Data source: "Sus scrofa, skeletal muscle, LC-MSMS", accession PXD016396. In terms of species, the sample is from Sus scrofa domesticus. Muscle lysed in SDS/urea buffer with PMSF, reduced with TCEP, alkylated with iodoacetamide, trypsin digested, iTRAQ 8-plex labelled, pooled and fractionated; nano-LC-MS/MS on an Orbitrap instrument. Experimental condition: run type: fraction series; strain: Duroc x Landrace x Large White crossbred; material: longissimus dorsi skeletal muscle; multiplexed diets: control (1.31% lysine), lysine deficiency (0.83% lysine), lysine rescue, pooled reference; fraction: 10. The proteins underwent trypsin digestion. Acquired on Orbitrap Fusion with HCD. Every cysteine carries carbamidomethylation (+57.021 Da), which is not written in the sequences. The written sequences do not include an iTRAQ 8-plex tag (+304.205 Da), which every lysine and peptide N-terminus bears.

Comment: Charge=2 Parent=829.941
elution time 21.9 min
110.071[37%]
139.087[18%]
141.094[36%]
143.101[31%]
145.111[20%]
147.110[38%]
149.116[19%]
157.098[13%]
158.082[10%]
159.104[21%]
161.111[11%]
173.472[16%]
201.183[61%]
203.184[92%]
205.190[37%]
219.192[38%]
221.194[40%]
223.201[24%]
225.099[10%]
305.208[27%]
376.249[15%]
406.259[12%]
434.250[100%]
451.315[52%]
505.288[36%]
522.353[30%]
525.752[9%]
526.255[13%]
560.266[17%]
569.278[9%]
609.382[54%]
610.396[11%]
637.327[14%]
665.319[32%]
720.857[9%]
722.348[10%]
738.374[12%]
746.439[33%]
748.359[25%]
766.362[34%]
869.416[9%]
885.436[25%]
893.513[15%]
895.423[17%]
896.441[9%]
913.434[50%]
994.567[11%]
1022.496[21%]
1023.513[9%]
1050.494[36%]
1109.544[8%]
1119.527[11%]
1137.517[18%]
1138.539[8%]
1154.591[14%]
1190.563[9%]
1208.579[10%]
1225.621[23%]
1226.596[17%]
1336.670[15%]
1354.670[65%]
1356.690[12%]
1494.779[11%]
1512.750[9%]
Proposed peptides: {"EACTFHSAK": "99%"}
Formula: C58[13C]14H115N19[15N]2O21S
Theoretical neutral mass: 1657.8707 Da
Share of listed intensity explained: 49%
Bond coverage: 8 of 8
Cleavage: one end was not made by the enzyme
Residues whose order the peaks leave open: none
Interpreted peaks: 110.071 is imm H | 406.259 is a_1 | 434.250 is b_1 | 451.315 is y_1 | 505.288 is b_2 | 522.353 is y_2 | 525.752 is b_6 2+ | 560.266 is b_7-H2O 2+ | 569.278 is b_7 2+ | 609.382 is y_3 | 637.327 is a_3 | 665.319 is b_3 | 738.374 is a_4 | 746.439 is y_4 | 748.359 is b_4-H2O | 766.362 is b_4 | 885.436 is a_5 | 893.513 is y_5 | 895.423 is b_5-H2O | 913.434 is b_5 | 994.567 is y_6 | 1022.496 is a_6 | 1050.494 is b_6 | 1119.527 is b_7-H2O | 1137.517 is b_7 | 1154.591 is y_7 | 1190.563 is b_8-H2O | 1208.579 is b_8 | 1225.621 is y_8